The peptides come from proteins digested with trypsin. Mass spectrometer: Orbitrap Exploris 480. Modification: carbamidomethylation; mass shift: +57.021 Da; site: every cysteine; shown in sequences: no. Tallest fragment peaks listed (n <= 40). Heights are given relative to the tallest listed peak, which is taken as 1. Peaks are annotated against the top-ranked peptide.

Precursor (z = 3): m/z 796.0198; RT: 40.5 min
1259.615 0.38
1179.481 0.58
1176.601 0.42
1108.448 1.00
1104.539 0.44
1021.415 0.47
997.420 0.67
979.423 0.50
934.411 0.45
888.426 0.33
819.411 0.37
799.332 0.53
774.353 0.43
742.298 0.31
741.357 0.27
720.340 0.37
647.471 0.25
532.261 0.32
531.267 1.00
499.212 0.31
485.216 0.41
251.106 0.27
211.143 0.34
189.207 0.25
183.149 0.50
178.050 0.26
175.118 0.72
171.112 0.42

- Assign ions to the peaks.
  175.12  y1
531.27  y4
774.35  y6
1021.42  y8
1108.45  y9
1179.48  y10
485.22  b4
742.30  b6
997.42  b9
183.15  internal PL-CO
211.14  internal PL

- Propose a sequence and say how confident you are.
  VPCQPCGPTPLASSCNEPCVR
Certainty: secure, 98%

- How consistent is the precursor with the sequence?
  Calculated m/z 796.0184 implies an error of +1.7 ppm.

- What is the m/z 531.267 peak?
  That's y4 at m/z 531.267, in other words the last 4 residues (PCVR), charge 1+.

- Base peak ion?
  m/z 531.267 = y4; the last 4 residues (PCVR), charge 1+.

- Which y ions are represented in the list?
  y1, y4, y6, y8, y9 and y10.